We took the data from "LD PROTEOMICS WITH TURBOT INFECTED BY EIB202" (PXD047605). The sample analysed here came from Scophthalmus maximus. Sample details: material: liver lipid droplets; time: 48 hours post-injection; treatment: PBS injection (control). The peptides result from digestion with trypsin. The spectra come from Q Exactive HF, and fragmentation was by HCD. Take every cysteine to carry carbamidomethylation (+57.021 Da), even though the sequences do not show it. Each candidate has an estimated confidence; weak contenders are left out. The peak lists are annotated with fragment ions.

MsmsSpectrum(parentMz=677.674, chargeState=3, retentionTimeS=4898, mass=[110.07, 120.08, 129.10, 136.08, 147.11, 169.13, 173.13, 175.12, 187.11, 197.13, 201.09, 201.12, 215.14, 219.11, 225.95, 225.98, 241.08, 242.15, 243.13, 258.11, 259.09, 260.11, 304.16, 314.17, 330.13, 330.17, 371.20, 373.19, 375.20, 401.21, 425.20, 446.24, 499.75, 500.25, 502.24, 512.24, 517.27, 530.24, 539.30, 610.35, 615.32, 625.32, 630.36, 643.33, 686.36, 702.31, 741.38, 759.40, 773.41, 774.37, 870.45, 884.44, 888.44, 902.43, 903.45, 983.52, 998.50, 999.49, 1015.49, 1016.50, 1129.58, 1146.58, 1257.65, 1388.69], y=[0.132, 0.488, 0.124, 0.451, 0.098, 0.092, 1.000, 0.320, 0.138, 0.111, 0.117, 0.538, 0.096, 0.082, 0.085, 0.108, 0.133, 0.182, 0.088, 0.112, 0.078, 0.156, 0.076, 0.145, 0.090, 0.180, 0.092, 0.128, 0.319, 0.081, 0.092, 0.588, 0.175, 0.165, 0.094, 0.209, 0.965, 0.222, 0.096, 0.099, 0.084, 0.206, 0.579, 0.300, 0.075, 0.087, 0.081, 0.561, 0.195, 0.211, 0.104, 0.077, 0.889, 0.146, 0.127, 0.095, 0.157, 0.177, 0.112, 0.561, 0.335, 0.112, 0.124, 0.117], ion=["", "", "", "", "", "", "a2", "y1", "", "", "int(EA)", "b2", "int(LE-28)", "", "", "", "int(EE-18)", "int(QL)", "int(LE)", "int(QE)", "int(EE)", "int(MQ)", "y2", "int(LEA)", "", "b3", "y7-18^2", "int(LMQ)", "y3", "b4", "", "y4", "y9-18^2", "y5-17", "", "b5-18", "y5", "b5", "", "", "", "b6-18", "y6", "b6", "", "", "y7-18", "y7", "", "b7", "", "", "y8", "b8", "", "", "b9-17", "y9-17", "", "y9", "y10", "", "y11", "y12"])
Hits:
1) SLEAELMQLQEELAAAER (firm, 99%)
Intensity explained: 75%
Backbone bonds with an ion: 16 of 17
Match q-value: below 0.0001
Observed mass: 2030.000 Da
Order not shown by the fragments: S1-L2